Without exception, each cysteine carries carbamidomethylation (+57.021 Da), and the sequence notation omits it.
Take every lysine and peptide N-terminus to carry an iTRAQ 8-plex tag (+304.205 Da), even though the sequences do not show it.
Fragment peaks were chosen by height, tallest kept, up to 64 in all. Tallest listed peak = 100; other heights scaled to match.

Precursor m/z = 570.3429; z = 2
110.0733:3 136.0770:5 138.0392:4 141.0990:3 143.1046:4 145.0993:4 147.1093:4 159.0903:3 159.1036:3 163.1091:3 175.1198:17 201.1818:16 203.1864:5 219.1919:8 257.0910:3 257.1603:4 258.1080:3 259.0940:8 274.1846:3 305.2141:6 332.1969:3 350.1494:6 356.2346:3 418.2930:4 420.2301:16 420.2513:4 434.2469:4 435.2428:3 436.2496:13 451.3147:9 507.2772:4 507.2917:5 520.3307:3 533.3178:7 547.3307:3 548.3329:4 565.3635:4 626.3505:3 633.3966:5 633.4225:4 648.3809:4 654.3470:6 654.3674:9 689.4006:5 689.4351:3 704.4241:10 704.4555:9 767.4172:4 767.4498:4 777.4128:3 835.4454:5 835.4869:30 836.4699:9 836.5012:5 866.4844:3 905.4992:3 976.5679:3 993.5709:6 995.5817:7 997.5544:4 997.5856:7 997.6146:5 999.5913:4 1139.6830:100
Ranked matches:
- MAFLVVR (confidence 98%)
Modified residues: only the fixed ones; Monoisotopic mass: 1138.6839 Da; Matched intensity: 17%; Bond coverage: 6 of 6; Neutral mass: 1138.671 Da
Assigned peaks: y_1 = 175.1198, y_2 = 274.1846, y_5 = 633.3966, y_6 = 704.4555, b_1 = 436.2496, b_2 = 507.2917, b_3 = 654.3674, b_4 = 767.4498, y_2-17 = 257.1603, y_3-17 = 356.2346, intact tag = 305.2141

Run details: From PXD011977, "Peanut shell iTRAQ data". The sample is from Arachis hypogaea. Experimental condition: run type: fraction series; material: shell; extract: high-pH reversed-phase peptide fraction; itraq channels: mixed treatment conditions. Peptides were produced with trypsin as the protease. Acquisition instrument: TripleTOF 5600.